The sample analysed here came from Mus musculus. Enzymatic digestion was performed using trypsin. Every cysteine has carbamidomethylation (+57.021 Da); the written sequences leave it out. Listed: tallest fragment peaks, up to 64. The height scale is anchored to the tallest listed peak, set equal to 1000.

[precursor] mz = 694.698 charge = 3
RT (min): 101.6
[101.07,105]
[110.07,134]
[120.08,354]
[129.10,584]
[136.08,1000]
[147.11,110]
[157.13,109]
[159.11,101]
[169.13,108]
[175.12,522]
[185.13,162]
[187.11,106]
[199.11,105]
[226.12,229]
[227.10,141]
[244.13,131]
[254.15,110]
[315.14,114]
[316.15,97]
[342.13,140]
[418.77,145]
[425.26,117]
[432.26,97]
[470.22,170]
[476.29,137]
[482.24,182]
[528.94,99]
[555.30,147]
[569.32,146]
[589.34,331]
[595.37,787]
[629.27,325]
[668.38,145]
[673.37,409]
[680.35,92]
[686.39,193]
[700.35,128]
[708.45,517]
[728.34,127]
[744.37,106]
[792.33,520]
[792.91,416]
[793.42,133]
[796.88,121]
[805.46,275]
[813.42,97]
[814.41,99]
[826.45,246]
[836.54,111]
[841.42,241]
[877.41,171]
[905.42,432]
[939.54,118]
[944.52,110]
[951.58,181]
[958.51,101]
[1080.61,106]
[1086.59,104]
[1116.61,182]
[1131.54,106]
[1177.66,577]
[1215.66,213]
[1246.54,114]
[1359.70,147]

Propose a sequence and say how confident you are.
[-17.0265]-QRVDM[+15.9949]YLPEDKIGLHLR
Confidence in the match: very high, 99%
Alternatives: nothing close

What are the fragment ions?
Y immonium	136.08
y5	595.37
y10	1177.66
y1	175.12
b6	792.33
y6	708.45
b7	905.42
y10(2+)	589.34
b5	629.27
b7-CH4SO	841.42
b4	482.24
y8	951.58
internal-PEDK	470.22
y7(2+)	418.77
internal-PE	227.10
internal-PED	342.13
y8(2+)	476.29
H immonium	110.07
internal-DK	244.13
y3	425.26
b5(2+)	315.14
b10	1246.54
y7	836.54
y9	1080.61
b12(2+)	744.37
internal-PE-CO	199.11
Q immonium	101.07

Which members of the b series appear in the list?
b4, b5, b6, b7, b10 and b12.

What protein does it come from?
Sucrase-isomaltase, intestinal (Sis, F8VQM5), residues 766 to 782.